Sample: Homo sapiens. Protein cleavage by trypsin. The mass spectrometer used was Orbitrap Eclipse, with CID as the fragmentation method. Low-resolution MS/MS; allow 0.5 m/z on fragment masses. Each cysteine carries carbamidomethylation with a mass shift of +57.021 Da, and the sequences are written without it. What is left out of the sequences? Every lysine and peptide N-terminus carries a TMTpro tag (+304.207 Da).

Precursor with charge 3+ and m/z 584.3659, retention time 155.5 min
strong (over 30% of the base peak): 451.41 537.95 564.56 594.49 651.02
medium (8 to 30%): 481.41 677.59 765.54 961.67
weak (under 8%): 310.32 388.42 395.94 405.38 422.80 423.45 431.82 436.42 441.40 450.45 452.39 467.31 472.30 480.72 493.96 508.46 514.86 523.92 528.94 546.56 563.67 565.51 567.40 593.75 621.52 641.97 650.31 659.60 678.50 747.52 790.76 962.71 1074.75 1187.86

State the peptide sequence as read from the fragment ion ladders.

The neutral mass of the precursor (m/z 584.3659, 3+) is 1750.076 Da.

With water plus a proton (19.018) as the starting point, the y ladder from the C-terminus reads:
y1 451.41: +432.39 = K(+304.21)
y2 564.56: +113.15 = L/I
y3 677.59: +113.03 = L/I
y4 790.76: +113.17 = L/I
Subtracting the last y ion from MH+: 960.32 = an unresolved gap

The b ions, taken from the N-terminus, build up from a proton (1.007):
b1 436.42: +435.41 = M with the terminal +304.21
b2 567.40: +130.98 = M
b4 765.54: +198.14 = a gap that fits P + T, or V + V (order open)
b6 961.67: +196.13 = a gap that fits P + V (order open)
b7 1074.75: +113.08 = L/I
b8 1187.86: +113.11 = L/I
MH+ minus water minus the last b ion: 545.21 = a gap that fits K(+304.21) + L/I (order open)

Partial sequence: MM[gap 198.14][gap 196.13]LLLK. L is written for L/I.

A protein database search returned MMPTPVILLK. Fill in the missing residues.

198.14 Da is PT, whose residues add up to 198.100.
196.13 Da is PV, whose residues add up to 196.121.
Whole peptide: calculated 1750.075 Da, measured 1750.076.

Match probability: 99%
Assigned peaks: 395.94 y4^2+ | 431.82 b5^2+ | 436.42 b1 | 451.41 y1 | 452.39 y1 iso1 | 472.30 b6-H2O^2+ | 481.41 b6^2+ | 493.96 y6^2+ | 528.94 b7-H2O^2+ | 537.95 b7^2+ | 546.56 y2-H2O | 564.56 y2 | 565.51 y2 iso1 | 567.40 b2 | 594.49 b8^2+ | 651.02 b9^2+ | 677.59 y3 | 678.50 y3 iso1 | 747.52 b4-H2O | 765.54 b4 | 790.76 y4 | 961.67 b6 | 962.71 b6 iso1 | 1074.75 b7 | 1187.86 b8